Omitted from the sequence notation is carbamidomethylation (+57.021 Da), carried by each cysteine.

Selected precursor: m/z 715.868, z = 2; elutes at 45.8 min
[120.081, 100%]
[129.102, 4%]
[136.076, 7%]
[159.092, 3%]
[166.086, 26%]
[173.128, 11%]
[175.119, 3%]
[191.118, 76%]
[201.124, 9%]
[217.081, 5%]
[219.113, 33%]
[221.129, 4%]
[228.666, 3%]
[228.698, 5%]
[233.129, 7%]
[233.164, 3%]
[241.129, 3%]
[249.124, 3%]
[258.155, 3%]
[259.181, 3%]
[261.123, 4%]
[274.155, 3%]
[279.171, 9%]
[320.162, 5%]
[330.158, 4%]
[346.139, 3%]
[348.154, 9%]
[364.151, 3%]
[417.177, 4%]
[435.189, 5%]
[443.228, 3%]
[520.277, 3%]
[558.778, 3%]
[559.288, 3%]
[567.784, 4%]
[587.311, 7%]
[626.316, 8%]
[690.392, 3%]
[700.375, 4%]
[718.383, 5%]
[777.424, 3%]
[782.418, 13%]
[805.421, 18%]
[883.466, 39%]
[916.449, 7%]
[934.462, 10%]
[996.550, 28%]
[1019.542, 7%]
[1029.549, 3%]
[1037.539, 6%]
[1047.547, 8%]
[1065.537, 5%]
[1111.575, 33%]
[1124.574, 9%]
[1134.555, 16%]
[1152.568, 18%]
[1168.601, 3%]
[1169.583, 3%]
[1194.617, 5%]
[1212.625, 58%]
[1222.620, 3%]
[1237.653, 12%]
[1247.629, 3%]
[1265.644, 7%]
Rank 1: AFTDLTRPYSLF
Assignment confidence: high
PTMs: none
Monoisotopic mass: 1429.7242 Da
Intensity explained: 85%
Order not fixed by the main ion series: A1-F2, P8-Y9
Assigned peaks: {"120.081": "imm. F", "136.076": "imm. Y", "166.086": "y1", "173.128": "internal SL-CO", "191.118": "a2", "201.124": "internal SL", "217.081": "internal TD", "219.113": "b2", "221.129": "internal FT-CO", "233.129": "internal PY-CO", "249.124": "internal FT", "258.155": "internal TR", "261.123": "internal PY", "279.171": "y2", "320.162": "b3", "346.139": "internal FTD-H2O", "348.154": "internal PYS", "364.151": "internal FTD", "417.177": "b4-H2O", "435.189": "b4", "443.228": "b8-NH3 2+", "567.784": "b10-H2O 2+", "626.316": "y5", "777.424": "a7", "782.418": "y6", "805.421": "b7", "883.466": "y7", "996.550": "y8", "1037.539": "a9", "1065.537": "b9", "1111.575": "y9", "1124.574": "a10", "1134.555": "b10-H2O", "1152.568": "b10", "1194.617": "y10-H2O", "1212.625": "y10", "1237.653": "a11", "1265.644": "b11"}

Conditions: Peptides were generated by digestion with trypsin. Precursors were fragmented using HCD; instrument: Q Exactive HF.